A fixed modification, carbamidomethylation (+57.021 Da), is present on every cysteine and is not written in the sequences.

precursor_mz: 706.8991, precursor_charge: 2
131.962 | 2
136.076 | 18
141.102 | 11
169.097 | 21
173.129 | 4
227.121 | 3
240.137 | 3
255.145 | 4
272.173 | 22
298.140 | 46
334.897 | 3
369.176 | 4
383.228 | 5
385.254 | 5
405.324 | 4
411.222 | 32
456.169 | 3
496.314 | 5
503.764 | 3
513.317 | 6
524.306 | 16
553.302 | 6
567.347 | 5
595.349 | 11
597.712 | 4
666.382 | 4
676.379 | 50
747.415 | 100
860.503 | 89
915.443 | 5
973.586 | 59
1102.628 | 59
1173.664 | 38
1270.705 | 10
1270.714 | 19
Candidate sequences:
* AAPAELLAYQLPR 0.99
Modifications: none
Precursor mass error: +0.9 ppm
Explained intensity: 92%
Species: Trichoplusia ni
Precursor neutral mass: 1411.784 Da
Residues the ladder does not order: P12-R13
Explained peaks:
y2	272.17
y3	385.25
y4	513.32
y5	676.38
y6	747.42
y7	860.50
y8	973.59
y9	1102.63
y10	1173.66
y11	1270.71
b3	240.14
b6	553.30
b7	666.38
y2-17	255.15
int AP-28	141.10
int AP	169.10
int PAE	298.14
int APAE	369.18
int PAEL	411.22
int PAELL	524.31
int PAELLA	595.35
imm(Y)	136.08

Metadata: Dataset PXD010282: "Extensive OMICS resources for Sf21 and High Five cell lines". The study's record names Spodoptera frugiperda and Trichoplusia ni. Sample details: strain: High Five; material: cells; extract: tryptic peptides, high pH reversed-phase prefractionated; method: MaxQuant Andromeda peak list, HCD FTMS. The protease used was trypsin. These are deconvoluted peaks, so an ion of higher charge, the precursor included, can appear at its 1+ m/z.